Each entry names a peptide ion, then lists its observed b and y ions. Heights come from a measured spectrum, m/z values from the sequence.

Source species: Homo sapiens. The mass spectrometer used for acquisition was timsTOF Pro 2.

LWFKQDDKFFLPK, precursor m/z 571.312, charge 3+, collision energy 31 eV
244.166 50 y2
300.171 100 b2
447.239 35 b3
447.758 90 y7^2
504.318 69 y4
505.271 20 y8^2
569.301 46 y9^2
575.334 45 b4
604.809 12 b9^2
633.348 54 y10^2
651.386 75 y5
678.343 72 b10^2
703.393 94 b5
706.882 99 y11^2
734.885 12 b11^2
779.481 21 y6
799.922 51 y12^2
818.420 33 b6
894.508 37 y7
933.446 27 b7
1009.535 37 y8
1061.542 15 b8
1137.594 30 y9
1355.678 45 b10

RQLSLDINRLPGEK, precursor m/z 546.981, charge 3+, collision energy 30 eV
276.155 27 y2
333.177 34 y3
407.233 23 y7^2
430.230 56 y4
463.775 42 y8^2
485.283 32 b4
521.288 42 y9^2
543.314 17 y5
548.815 100 b9^2
598.367 30 b5
605.357 85 b10^2
621.346 25 y11^2
677.888 30 y12^2
682.394 23 b12^2
699.415 21 y6
713.394 70 b6
746.915 69 b13^2
813.458 26 y7
826.478 12 b7
926.542 13 y8
1041.569 3 y9
1354.769 19 y12

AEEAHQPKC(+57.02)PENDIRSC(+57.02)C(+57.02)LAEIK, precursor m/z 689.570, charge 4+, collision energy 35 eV
330.130 70 b3
401.167 75 b4
538.226 53 b5
625.323 95 y10^2
666.284 76 b6
739.858 52 y12^2
753.818 100 b13^2
852.906 62 y14^2
891.432 86 b8
932.921 68 y15^2
1045.495 63 y17^2
1148.499 82 b19^2
1249.639 40 y10

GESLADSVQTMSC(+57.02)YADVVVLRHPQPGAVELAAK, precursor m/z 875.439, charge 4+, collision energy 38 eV
274.103 70 b3
387.187 62 b4
402.271 55 y4
428.250 100 y9^2
458.225 50 b5
531.314 30 y5
540.806 70 y11^2
573.251 49 b6
630.382 40 y6
660.284 64 b7
687.386 52 y13^2
743.928 41 y14^2
759.352 36 b8
793.462 63 y15^2
842.996 54 y16^2
855.493 44 y9
887.411 16 b9
950.044 47 y18^2
985.563 55 y19^2
988.458 17 b10
1067.094 59 y20^2
1147.110 50 y21^2
1190.626 58 y22^2
1206.531 24 b12
1256.146 43 y23^2
1306.670 7 y24^2
1366.561 70 b13
1370.699 52 y25^2
1420.233 93 y26^2
1484.718 52 b28^2

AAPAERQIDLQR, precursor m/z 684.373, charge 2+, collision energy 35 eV
416.262 100 y3
596.315 33 b6
644.373 27 y5
772.431 54 y6
952.485 56 b9
1193.627 15 b11

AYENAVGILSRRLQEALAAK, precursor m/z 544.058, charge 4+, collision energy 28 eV
235.108 66 b2
549.230 84 b5
812.996 100 y15^2
848.515 24 y16^2
905.536 86 y17^2
943.018 76 b17^2

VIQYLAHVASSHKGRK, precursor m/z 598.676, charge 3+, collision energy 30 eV
341.218 42 b3
400.230 67 y7^2
485.283 27 y9^2
488.330 25 y4
504.282 32 b4
553.812 47 y10^2
585.319 40 b11^2
589.331 56 y11^2
617.366 16 b5
645.873 76 y12^2
688.403 4 b6
727.405 76 y13^2
791.434 100 y14^2
799.453 16 y7
847.976 36 y15^2
870.490 36 y8
969.559 29 y9
1106.618 35 y10
1177.655 40 y11

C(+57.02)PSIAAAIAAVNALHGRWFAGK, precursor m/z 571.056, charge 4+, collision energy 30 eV
275.171 12 y3
345.123 18 b3
422.240 25 y4
458.207 14 b4
479.754 23 y8^2
529.244 20 b5
536.296 12 y9^2
571.815 32 y10^2
600.281 45 b6
608.319 14 y5
628.836 62 y11^2
671.318 90 b7
678.370 78 y12^2
713.889 28 y13^2
749.407 100 y14^2
764.420 3 y6
784.402 11 b8
805.949 28 y15^2
821.442 33 y7
841.468 13 y16^2
855.439 13 b9
876.986 17 y17^2
912.505 23 y18^2
926.476 16 b10
958.501 15 y8
1025.545 15 b11
1071.585 15 y9
1142.622 14 y10
1256.665 4 y11
1355.733 16 y12
1497.807 5 y14

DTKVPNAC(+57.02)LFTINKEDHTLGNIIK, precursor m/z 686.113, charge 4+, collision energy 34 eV
260.197 35 y2
329.218 21 y6^2
345.177 14 b3
363.693 36 b7^2
373.281 20 y3
444.245 100 b4
448.272 19 y8^2
505.785 32 y9^2
541.298 19 b5
544.345 17 y5
624.308 22 b11^2
634.354 16 y11^2
655.341 14 b6
657.429 17 y6
691.375 26 y12^2
726.378 20 b7
747.917 26 y13^2
758.477 16 y7
798.441 28 y14^2
801.919 23 b14^2
871.975 22 y15^2
886.409 9 b8
895.536 19 y8
923.954 18 b16^2
928.517 12 y16^2
999.493 11 b9
1008.533 15 y17^2
1010.563 20 y9
1099.549 17 b19^2
1101.073 14 y19^2
1139.605 18 y10
1247.609 13 b11
1267.700 13 y11
1381.743 5 y12